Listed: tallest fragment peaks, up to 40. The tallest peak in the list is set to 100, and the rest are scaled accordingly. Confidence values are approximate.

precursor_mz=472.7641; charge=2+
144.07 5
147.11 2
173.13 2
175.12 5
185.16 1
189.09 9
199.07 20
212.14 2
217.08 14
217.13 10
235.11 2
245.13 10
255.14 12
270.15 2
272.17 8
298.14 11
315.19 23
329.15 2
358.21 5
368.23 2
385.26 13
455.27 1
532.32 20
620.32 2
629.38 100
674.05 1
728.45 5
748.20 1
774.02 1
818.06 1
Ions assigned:
175.12  y1
189.09  a2
199.07  b2-H2O
217.08  b2
217.13  int. PF-CO
245.13  int. PF
255.14  y2-NH3
272.17  y2
298.14  b3-H2O
315.19  y5²⁺
358.21  int. PFL
368.23  y3-NH3
385.26  y3
455.27  int. PFLP
532.32  y4
629.38  y5
728.45  y6
ID: DTVPFLPR [high]
PTMs: none
Calculated monoisotopic mass: 943.5127 Da
Error: +1.0 ppm
Share of listed intensity explained: 92%
Cleavages seen: 6 of 7
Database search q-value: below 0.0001
Organism: Bdellovibrio bacteriovorus

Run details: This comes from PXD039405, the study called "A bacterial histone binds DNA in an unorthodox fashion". Digestion was done with trypsin. Fragmentation type: HCD.